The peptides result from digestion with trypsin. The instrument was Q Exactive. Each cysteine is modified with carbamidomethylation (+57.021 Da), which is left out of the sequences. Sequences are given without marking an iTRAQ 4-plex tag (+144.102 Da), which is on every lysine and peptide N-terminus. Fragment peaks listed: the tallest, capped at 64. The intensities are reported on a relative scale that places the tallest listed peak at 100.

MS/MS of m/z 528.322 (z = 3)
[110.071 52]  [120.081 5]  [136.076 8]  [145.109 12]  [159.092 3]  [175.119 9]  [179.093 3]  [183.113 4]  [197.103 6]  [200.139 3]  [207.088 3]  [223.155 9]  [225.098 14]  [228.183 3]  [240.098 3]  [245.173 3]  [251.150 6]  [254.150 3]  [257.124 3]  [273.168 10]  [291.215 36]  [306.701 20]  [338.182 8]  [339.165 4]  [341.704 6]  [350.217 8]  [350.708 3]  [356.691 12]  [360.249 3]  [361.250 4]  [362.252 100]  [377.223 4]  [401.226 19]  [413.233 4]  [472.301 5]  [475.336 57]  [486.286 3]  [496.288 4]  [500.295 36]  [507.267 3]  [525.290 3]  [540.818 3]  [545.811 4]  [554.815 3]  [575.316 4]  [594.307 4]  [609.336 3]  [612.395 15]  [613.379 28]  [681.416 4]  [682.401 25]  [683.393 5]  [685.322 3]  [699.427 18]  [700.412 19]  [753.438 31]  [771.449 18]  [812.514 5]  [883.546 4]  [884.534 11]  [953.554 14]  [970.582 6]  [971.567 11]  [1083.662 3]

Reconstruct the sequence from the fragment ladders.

A neutral mass of 1581.944 Da follows from the precursor at m/z 528.322 with charge 3+.

Start at 19.018 (water plus a proton) and follow the y series from the C-terminus:
y1 291.215: +272.197 = K(+144.10)
y2 362.252: +71.037 = A
y3 475.336: +113.084 = L/I
y4 612.395: +137.059 = H
y5 699.427: +87.032 = S
y6 812.514: +113.087 = L/I
y7 883.546: +71.032 = A
y8 970.582: +87.036 = S
y9 1083.662: +113.080 = L/I
The gap from the last y ion to the whole peptide (MH+) is 499.29, which corresponds to residues not identified by this step

For the b series, read from the N-terminus and start from a proton (1.007):
b1 273.168: +272.161 = Q with the terminal +144.10
b2 401.226: +128.058 = Q
b3 500.295: +99.069 = V
b4 613.379: +113.084 = L/I
b5 700.412: +87.033 = S
b6 771.449: +71.037 = A
b7 884.534: +113.085 = L/I
b8 971.567: +87.033 = S

The matched sequence, QQVLSALSHIAK, has a theoretical mass of 1581.945 Da. Caveat: nothing in these steps tells L from I.

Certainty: 99%
Marked peaks: 362.252 y2 | 475.336 y3 | 110.071 immonium H | 500.295 b3 | 291.215 y1 | 753.438 b6-18 | 613.379 b4 | 682.401 b5-18 | 306.701 y4^2 | 700.412 b5 | 401.226 b2 | 699.427 y5 | 771.449 b6 | 612.395 y4 | 225.098 internal SH | 953.554 b8-18 | 145.109 intact tag | 884.534 b7 | 971.567 b8 | 273.168 b1 | 223.155 internal HI-28 | 338.182 internal LSH | 350.217 y5^2 | 341.704 y5-17^2 | 197.103 internal SH-28 | 970.582 y8 | 251.150 internal HI | 472.301 a3 | 812.514 y6 | 681.416 y5-18 | 883.546 y7 | 545.811 b9-18^2 | 1083.662 y9 | 554.815 b9^2 | 207.088 internal SH-18 | 245.173 a1